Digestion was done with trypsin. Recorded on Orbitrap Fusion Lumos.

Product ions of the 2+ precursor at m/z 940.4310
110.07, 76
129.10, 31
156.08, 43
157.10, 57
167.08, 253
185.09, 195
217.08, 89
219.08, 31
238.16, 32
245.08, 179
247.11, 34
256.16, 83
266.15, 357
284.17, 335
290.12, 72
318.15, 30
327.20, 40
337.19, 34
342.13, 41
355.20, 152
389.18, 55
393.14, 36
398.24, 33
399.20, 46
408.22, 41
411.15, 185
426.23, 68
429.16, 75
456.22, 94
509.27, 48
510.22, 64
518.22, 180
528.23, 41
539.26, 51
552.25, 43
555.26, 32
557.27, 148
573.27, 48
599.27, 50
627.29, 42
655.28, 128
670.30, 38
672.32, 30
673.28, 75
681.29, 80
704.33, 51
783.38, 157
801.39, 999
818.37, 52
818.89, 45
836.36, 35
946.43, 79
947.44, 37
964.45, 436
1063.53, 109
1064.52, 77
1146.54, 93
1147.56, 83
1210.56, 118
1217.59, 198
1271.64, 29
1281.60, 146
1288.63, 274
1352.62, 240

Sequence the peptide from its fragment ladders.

Precursor m/z = 940.4310, charge = 2+, neutral mass = 1878.847 Da.

y series, read from the C-terminus, beginning at water plus a proton (19.018):
y2 284.17: +265.15 = perhaps H + K (order unknown)
y3 399.20: +115.03 = D
y4 456.22: +57.02 = G
y5 557.27: +101.05 = T
y6 704.33: +147.06 = F
y7 801.39: +97.06 = P
y8 964.45: +163.06 = Y
y9 1063.53: +99.08 = V
y10 1210.56: +147.03 = M(+15.99)
y11 1281.60: +71.04 = A
y12 1352.62: +71.02 = A
What remains between the final y ion and the whole peptide (MH+)? 527.23 = residues not identified by this step

Reading from the N-terminal end, the b series starts at a proton (1.007):
b2 245.08: +244.07 = perhaps D + E, or M(+15.99) + P (order unknown)
b3 342.13: +97.05 = P
b4 429.16: +87.03 = S
b5 528.23: +99.07 = V
b6 599.27: +71.04 = A
b7 670.30: +71.03 = A

Together the steps give {244.07}PSVAAM[+15.9949]VYPFTGD{265.15}, with each open stretch written as its mass.

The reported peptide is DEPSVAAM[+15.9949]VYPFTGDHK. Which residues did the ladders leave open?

The gap of 244.07 is DE, calculated 244.070.
The gap of 265.15 is HK, calculated 265.154.
The peptide's calculated mass is 1878.846 Da.

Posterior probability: 99%
Peak assignments: 110.07 (imm H), 129.10 (y1-H2O), 157.10 (internal PS-CO), 167.08 (internal PS-H2O), 185.09 (internal PS), 217.08 (a2), 219.08 (internal AM[+15.9949]), 245.08 (b2), 247.11 (internal M[+15.9949]V), 284.17 (y2), 290.12 (internal AAM[+15.9949]), 318.15 (internal AM[+15.9949]V), 342.13 (b3), 355.20 (internal PSVA), 389.18 (internal VAAM[+15.9949]), 399.20 (y3), 411.15 (b4-H2O), 426.23 (internal PSVAA), 429.16 (b4), 456.22 (y4), 510.22 (b5-H2O), 518.22 (internal PFTGD), 528.23 (b5), 539.26 (y5-H2O), 557.27 (y5), 573.27 (internal PSVAAM[+15.9949]), 599.27 (b6), 655.28 (internal PFTGDH), 670.30 (b7), 704.33 (y6), 783.38 (y7-H2O), 801.39 (y7), 964.45 (y8), 1063.53 (y9), 1210.56 (y10), 1217.59 (y11-CH4SO), 1281.60 (y11), 1288.63 (y12-CH4SO), 1352.62 (y12)